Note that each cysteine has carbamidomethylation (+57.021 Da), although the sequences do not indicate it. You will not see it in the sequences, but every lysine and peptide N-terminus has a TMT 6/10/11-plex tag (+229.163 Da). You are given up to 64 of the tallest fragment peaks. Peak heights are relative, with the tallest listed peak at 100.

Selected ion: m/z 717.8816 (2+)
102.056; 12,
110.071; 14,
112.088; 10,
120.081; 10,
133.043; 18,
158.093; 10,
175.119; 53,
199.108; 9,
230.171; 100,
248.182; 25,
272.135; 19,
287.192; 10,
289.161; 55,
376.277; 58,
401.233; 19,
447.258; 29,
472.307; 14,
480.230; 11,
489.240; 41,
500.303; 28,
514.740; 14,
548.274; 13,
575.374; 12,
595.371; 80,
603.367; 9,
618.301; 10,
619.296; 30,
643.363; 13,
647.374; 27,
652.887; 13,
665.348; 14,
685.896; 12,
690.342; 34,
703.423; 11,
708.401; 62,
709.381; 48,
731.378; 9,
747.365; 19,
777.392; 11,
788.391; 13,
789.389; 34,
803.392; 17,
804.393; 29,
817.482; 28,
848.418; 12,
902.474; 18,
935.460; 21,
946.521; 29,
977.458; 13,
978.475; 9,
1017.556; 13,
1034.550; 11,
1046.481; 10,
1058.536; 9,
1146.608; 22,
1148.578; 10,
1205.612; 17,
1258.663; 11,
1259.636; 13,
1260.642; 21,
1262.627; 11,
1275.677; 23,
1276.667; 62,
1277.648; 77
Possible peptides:
  GNVFAVEAENR (confidence 0.99)
PTMs: only the fixed ones
Theoretical neutral mass: 1433.7466 Da
Precursor error: +1.4 ppm
Explained intensity: 37%
Backbone bonds with an ion: 9 of 10
Source protein: 3'-5' RNA helicase YTHDC2 (Ythdc2, A0A8I5ZKH1)
Protein positions: 155-165
Peak assignments: 175.119 (y1), 289.161 (y2), 489.240 (y4), 788.391 (y7), 935.460 (y8), 1148.578 (y10), 287.192 (b1), 401.233 (b2), 500.303 (b3), 647.374 (b4), 817.482 (b6), 946.521 (b7), 1017.556 (b8), 1146.608 (b9), 1260.642 (b10), 158.093 (y1-NH3), 272.135 (y2-NH3), 472.307 (a3), 102.056 (imm(E)), 112.088 (imm(R-NH3)), 120.081 (imm(F)), 230.171 (intact tag)

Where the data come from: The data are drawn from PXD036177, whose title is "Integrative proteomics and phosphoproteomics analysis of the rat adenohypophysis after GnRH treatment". The biological material was derived from Rattus norvegicus. Sample conditions: material: adenohypophysis; multiplexed conditions: negative control and GnRH (gonadorelin) treated. Cleavage enzyme: trypsin. Instrument: Q Exactive HF (fragmentation by HCD).